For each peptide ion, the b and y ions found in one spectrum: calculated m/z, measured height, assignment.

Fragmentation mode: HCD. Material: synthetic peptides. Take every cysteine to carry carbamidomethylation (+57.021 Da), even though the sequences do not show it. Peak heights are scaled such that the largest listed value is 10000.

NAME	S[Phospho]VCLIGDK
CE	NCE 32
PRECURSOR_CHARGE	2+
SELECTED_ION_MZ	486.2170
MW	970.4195
m/z (Th) | INTENSITY | annotation
---: | ---: | ---:
705.360 | 10000 | y6+
319.161 | 4900 | y3+
545.329 | 4800 | y5+
432.245 | 4600 | y4+
147.113 | 3799 | y1+
353.184 | 1600 | y6++
804.428 | 1200 | y7+
262.140 | 900 | y2+
427.105 | 400 | b3+

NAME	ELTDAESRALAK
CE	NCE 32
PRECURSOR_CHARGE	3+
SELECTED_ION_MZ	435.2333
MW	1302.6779
m/z (Th) | INTENSITY | annotation
---: | ---: | ---:
423.246 | 10000 | y8++
480.759 | 9502 | y9++
531.283 | 8198 | y10++
147.113 | 4700 | y1+
218.150 | 3000 | y2+
323.206 | 2900 | y6++
387.727 | 2300 | y7++
645.404 | 2100 | y6+
845.484 | 1899 | y8+
774.447 | 1700 | y7+
960.511 | 800 | y9+
243.134 | 700 | b2+
402.271 | 400 | y4+
331.234 | 300 | y3+
587.825 | 300 | y11++
558.372 | 200 | y5+
279.690 | 100 | y5++

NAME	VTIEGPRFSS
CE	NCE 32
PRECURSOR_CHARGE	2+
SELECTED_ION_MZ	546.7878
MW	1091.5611
m/z (Th) | INTENSITY | annotation
---: | ---: | ---:
650.326 | 10000 | y6+
779.368 | 9302 | y7+
892.452 | 5698 | y8+
593.304 | 2900 | y5+
201.123 | 2700 | b2+
993.500 | 1700 | y9+
325.666 | 400 | y6++
443.250 | 300 | b4+
446.730 | 300 | y8++
297.156 | 200 | y5++

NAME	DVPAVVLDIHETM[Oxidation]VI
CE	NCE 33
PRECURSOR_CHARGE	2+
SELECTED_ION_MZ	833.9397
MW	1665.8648
m/z (Th) | INTENSITY | annotation
---: | ---: | ---:
383.193 | 10000 | b4+
482.261 | 8184 | b5+
1086.550 | 7578 | y9+
1185.618 | 7578 | y10+
745.355 | 5757 | y6+
312.155 | 4849 | b3+
858.439 | 4546 | y7+
973.466 | 4546 | y8+
608.296 | 3333 | y5+
1284.687 | 3333 | y11+
215.103 | 3030 | b2+
231.170 | 3030 | y2+
479.253 | 2424 | y4+
726.892 | 2424 | y13++
1355.724 | 1818 | y12+
581.329 | 1515 | b6+
132.102 | 1212 | y1+
378.206 | 1212 | y3+
1452.777 | 1212 | y13+
1289.674 | 909 | b12+

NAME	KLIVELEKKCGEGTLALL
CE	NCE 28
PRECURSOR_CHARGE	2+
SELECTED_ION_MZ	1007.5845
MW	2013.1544
m/z (Th) | INTENSITY | annotation
---: | ---: | ---:
942.037 | 10000 | b17++
885.495 | 8301 | b16++
943.537 | 6299 | y17++
849.977 | 3301 | b15++
355.270 | 1100 | b3+
454.339 | 1100 | b4+
583.381 | 1100 | b5+
696.465 | 1100 | b6+
825.508 | 1100 | b7+
793.435 | 1000 | b14++
886.995 | 800 | y16++
242.186 | 600 | b2+
953.603 | 600 | b8+
1061.566 | 600 | y10+
245.186 | 400 | y2+
933.471 | 400 | y9+
1189.661 | 400 | y11+
714.400 | 300 | b12++
830.453 | 300 | y15++
1081.698 | 300 | b9+
1241.729 | 300 | b10+
1318.703 | 300 | y12+
1431.788 | 300 | y13+
742.911 | 200 | b13++

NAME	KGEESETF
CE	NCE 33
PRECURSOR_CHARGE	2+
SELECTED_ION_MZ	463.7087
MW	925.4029
m/z (Th) | INTENSITY | annotation
---: | ---: | ---:
166.086 | 10000 | y1+
660.284 | 3701 | b6+
267.134 | 2700 | y2+
761.331 | 2300 | b7+
531.241 | 1400 | b5+
444.209 | 1000 | b4+
315.166 | 600 | b3+
381.169 | 500 | b7++
186.124 | 200 | b2+

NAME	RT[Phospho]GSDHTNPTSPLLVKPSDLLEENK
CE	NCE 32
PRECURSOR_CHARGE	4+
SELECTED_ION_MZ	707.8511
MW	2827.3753
m/z (Th) | INTENSITY | annotation
---: | ---: | ---:
1044.521 | 10000 | y9+
722.814 | 5200 | b13++
779.357 | 3201 | b14++
940.522 | 3201 | y17++
475.180 | 3000 | b8++
522.764 | 2300 | y9++
261.156 | 2100 | y2+
367.635 | 1801 | b6++
1172.616 | 1600 | y10+
418.158 | 1500 | b7++
617.746 | 1400 | b11++
147.113 | 1300 | y1+
586.812 | 1300 | y10++
947.468 | 1200 | y8+
745.409 | 1100 | y6+
627.351 | 900 | y17+++
828.891 | 900 | b15++
841.472 | 900 | y15++
338.122 | 800 | b2+
390.198 | 800 | y3+
597.203 | 800 | b5+
632.325 | 800 | y5+
734.262 | 800 | b6+
997.544 | 800 | y18++
1271.684 | 800 | y11+
519.241 | 700 | y4+
860.436 | 700 | y7+
574.230 | 600 | b10++
733.026 | 500 | b20+++
523.706 | 400 | b9++
891.996 | 400 | y16++

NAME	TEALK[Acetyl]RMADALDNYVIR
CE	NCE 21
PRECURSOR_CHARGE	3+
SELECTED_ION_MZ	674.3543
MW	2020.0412
m/z (Th) | INTENSITY | annotation
---: | ---: | ---:
895.983 | 10000 | y15++
779.405 | 3899 | y6+
565.287 | 3401 | b10++
231.098 | 2400 | b2+
860.464 | 2300 | y14++
803.922 | 2100 | y13++
529.769 | 1899 | b9++
621.829 | 1600 | b11++
892.489 | 1600 | y7+
472.255 | 1300 | b8++
679.343 | 1300 | b12++
1078.553 | 1200 | y9+
664.378 | 1100 | y5+
718.869 | 1100 | y12++
302.135 | 800 | b3+
817.896 | 800 | b14++
867.430 | 800 | b15++
963.526 | 800 | y8+
1129.567 | 800 | b10+
387.271 | 700 | y3+
550.335 | 600 | y4+
436.737 | 500 | b7++
446.748 | 500 | y7++
288.203 | 400 | y2+
736.364 | 400 | b13++
943.503 | 400 | b8+
1149.590 | 400 | y10+
175.119 | 300 | y1+
923.972 | 300 | b16++
960.504 | 300 | y16++
1058.530 | 300 | b9+
371.216 | 200 | b6++
415.219 | 200 | b4+
482.267 | 200 | y8++
585.324 | 200 | b5+
1242.651 | 200 | b11+
390.206 | 100 | y6++
539.780 | 100 | y9++
872.466 | 100 | b7+

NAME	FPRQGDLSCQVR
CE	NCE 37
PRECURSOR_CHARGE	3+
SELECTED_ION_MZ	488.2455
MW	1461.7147
m/z (Th) | INTENSITY | annotation
---: | ---: | ---:
649.309 | 10000 | y5+
701.337 | 8901 | b6+
658.330 | 7402 | y11++
562.277 | 6602 | y4+
175.119 | 3501 | y1+
402.246 | 3301 | y3+
762.393 | 2200 | y6+
351.172 | 2000 | b6++
274.187 | 1600 | y2+
609.804 | 1200 | y10++
814.421 | 800 | b7+
1062.500 | 700 | y9+
281.642 | 400 | y4++
401.230 | 400 | b3+
586.310 | 400 | b5+
934.441 | 400 | y8+
877.420 | 300 | y7+
901.453 | 200 | b8+
245.128 | 100 | b2+